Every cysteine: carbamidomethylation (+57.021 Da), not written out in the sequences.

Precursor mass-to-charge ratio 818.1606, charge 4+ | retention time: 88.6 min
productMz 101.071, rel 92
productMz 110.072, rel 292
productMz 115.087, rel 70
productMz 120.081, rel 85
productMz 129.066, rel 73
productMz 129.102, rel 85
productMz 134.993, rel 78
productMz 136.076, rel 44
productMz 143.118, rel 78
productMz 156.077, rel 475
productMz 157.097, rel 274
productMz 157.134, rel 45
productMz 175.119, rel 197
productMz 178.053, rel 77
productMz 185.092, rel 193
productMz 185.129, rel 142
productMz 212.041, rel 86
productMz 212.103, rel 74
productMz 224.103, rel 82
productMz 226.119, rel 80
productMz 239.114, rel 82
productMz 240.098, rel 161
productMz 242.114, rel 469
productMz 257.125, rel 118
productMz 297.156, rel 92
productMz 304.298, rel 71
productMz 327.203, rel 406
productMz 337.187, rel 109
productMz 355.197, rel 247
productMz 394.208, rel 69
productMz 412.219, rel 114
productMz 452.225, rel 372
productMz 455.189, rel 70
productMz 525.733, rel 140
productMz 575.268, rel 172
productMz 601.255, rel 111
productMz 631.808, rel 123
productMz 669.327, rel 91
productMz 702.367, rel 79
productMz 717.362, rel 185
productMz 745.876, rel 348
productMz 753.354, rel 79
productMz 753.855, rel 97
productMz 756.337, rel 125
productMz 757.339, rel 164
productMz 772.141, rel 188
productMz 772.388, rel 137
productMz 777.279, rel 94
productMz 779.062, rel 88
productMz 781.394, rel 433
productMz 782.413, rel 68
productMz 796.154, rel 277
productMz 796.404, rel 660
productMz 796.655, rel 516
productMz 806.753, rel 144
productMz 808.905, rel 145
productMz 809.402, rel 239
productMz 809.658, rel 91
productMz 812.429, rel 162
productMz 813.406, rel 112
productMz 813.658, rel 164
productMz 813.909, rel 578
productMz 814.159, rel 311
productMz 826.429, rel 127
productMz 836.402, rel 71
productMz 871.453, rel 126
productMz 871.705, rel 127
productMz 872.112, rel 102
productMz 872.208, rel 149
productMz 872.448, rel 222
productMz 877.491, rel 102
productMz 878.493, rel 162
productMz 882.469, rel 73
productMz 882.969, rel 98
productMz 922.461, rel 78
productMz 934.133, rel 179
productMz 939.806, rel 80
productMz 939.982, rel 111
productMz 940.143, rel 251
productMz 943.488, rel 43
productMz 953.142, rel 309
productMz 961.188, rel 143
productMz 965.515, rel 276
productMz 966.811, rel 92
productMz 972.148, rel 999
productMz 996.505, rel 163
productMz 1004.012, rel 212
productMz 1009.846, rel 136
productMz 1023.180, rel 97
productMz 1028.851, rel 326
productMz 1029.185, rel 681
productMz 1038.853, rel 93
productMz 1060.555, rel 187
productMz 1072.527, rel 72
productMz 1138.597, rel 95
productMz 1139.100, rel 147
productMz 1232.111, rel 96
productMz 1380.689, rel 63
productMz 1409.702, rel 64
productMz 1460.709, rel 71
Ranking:
1. SPGLGGGEGGSHGVIQDLSILHQHVQQQPAQH via the M+1 peak - 0.90
Modifications: none
Molecular formula: C139H218N46O46
Theoretical neutral mass: 3267.6133 Da
Share of listed intensity explained: 64%
Residues the ladder does not order: G7-E8, G9-H12, L18-S19, H22-Q23, H24-V25, A30-Q31
Assignments: immonium Q = 101.07 | immonium H = 110.07 | y1 = 156.08 | a2 = 157.10 | b2 = 185.09 | b3-H2O = 224.10 | b3 = 242.11 | QPA internal = 297.16 | a4 = 327.20 | b4-H2O = 337.19 | b4 = 355.20 | b5-H2O = 394.21 | b5 = 412.22 | y4 = 452.23 | b13++ = 525.73 | b14++ = 575.27 | b15++ = 631.81 | y11++ = 669.33 | y12-NH3++ = 717.36 | b17++ = 753.35 | b17++ iso1 = 753.86 | y13++ = 782.41 | y31++++ = 796.15 | y31++++ iso1 = 796.40 | y31++++ iso2 = 796.66 | precursor-H2O++++ = 813.41 | precursor-NH3++++ = 813.66 | precursor-NH3++++ iso1 = 813.91 | precursor-NH3++++ iso2 = 814.16 | y7 = 836.40 | y24+++ = 872.11 | y24+++ iso1 = 872.45 | y15++ = 882.47 | y15++ iso1 = 882.97 | y26+++ = 934.13 | b28+++ = 939.81 | y16++ = 939.98 | b28+++ iso1 = 940.14 | y27+++ = 953.14 | b29+++ = 972.15 | y17++ = 1004.01 | y29+++ = 1009.85 | y30+++ = 1028.85 | y30+++ iso1 = 1029.19 | y18++ = 1060.56 | y9 = 1072.53 | y20++ = 1138.60 | y20++ iso1 = 1139.10

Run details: Biological source: Homo sapiens. Which fragmentation method? HCD.